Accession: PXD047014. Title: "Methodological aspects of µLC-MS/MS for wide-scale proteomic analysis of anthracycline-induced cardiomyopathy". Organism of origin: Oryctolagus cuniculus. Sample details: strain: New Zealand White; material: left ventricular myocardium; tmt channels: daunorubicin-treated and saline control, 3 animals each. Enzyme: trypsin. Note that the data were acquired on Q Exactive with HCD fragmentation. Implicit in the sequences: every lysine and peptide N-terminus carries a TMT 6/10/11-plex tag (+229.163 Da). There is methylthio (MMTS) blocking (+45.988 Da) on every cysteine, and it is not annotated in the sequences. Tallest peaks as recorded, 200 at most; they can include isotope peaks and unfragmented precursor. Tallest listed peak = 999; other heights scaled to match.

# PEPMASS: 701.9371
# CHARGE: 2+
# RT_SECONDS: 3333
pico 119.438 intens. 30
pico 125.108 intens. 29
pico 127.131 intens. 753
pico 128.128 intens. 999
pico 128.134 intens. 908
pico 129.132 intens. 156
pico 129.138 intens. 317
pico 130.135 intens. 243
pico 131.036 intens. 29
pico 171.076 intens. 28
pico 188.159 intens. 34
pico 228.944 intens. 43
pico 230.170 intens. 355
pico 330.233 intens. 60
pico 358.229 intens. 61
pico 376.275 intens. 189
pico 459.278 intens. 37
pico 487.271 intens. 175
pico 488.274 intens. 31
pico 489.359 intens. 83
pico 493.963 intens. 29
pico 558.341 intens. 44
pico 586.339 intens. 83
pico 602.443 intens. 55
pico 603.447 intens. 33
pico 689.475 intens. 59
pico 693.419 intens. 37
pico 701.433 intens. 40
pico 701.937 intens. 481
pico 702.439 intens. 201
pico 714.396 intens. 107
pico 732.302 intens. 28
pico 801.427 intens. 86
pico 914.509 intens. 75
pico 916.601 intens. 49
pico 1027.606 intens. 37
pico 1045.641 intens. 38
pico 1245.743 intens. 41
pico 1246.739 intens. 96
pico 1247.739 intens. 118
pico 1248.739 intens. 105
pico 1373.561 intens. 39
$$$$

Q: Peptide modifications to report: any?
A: No reportable modification.

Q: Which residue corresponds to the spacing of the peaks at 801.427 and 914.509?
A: The observed gap, 113.082, agrees with the residue mass of leucine or isoleucine (L/I), 113.084.

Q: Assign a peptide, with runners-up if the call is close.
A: QEVQSLIK
Estimated confidence: near certain, 99%

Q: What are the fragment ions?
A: reporter (127.131), reporter (128.128), reporter (128.134), reporter (129.132), reporter (129.138), reporter (130.135), tag ion (230.170), a1 (330.233), b1 (358.229), y1 (376.275), a2 (459.278), b2 (487.271), b2 isotope (488.274), y2 (489.359), a3 (558.341), b3 (586.339), y3 (602.443), y3 isotope (603.447), y4 (689.475), p-NH3 2+ (693.419), p 2+ (701.937), p 2+ isotope (702.439), b4 (714.396), b5 (801.427), b6 (914.509), y6 (916.601), b7 (1027.606), y7 (1045.641)

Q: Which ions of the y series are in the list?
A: y1, y2, y3, y4, y6 and y7.

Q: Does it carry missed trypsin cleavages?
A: There are none.

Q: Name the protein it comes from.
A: Dihydropyrimidinase like 3 (DPYSL3, A0A5F9DCV7), residues 264 to 271.